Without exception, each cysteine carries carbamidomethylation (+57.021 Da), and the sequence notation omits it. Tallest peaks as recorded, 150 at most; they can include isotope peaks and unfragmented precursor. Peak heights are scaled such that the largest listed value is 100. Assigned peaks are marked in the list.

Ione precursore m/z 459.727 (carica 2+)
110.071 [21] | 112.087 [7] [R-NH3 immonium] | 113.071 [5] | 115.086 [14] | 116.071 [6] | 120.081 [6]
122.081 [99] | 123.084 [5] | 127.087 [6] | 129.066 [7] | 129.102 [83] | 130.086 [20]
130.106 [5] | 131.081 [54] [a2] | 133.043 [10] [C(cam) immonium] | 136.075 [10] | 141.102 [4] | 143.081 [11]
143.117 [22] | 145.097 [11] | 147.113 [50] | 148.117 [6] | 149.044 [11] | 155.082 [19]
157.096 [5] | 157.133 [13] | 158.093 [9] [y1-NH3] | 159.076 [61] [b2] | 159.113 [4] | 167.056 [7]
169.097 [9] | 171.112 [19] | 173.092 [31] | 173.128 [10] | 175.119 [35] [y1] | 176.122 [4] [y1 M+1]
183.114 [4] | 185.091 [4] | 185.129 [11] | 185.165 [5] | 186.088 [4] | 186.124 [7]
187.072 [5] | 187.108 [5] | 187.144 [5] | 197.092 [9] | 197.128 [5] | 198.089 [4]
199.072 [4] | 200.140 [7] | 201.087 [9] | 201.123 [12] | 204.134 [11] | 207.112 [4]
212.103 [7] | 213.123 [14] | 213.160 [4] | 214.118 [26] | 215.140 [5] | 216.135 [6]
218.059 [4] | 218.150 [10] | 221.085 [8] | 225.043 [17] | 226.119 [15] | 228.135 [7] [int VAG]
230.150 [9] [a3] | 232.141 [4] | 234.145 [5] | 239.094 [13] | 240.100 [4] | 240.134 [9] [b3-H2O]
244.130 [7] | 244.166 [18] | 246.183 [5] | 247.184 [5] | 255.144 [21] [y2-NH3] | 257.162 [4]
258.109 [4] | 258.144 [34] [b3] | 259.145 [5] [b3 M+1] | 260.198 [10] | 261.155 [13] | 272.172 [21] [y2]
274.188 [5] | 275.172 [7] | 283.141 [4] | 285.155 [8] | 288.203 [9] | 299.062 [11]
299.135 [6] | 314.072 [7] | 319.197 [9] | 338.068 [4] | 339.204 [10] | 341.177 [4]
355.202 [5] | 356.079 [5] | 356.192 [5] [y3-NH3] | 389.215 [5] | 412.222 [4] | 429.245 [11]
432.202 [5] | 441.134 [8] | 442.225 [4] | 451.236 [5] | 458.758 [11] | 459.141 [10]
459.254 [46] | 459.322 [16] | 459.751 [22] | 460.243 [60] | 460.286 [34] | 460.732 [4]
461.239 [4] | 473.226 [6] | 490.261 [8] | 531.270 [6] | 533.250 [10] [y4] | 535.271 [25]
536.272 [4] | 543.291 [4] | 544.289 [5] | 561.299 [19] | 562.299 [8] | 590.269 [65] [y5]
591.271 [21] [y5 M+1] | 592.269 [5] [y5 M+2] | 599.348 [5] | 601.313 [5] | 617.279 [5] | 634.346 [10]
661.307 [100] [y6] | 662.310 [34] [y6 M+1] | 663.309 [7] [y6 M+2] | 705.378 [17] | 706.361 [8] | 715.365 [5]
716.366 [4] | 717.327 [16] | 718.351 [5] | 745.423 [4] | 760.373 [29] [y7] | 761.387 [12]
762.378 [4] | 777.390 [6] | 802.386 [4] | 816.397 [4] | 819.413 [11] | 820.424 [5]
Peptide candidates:
* SAVAGCTPR - 99%
Calculated mass: 917.4389 Da | Explained intensity: 29% | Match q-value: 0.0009 | Observed mass: 917.439 Da | Residues whose order the peaks leave open: S1-A2, C6-T7

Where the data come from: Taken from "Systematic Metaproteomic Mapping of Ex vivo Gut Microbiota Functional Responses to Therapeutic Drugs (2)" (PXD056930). Sample details: organism: human gut metagenome; material: feces (ex vivo cultured gut microbiota). The peptides come from proteins digested with trypsin. Data were collected with HCD fragmentation on Orbitrap Exploris 480.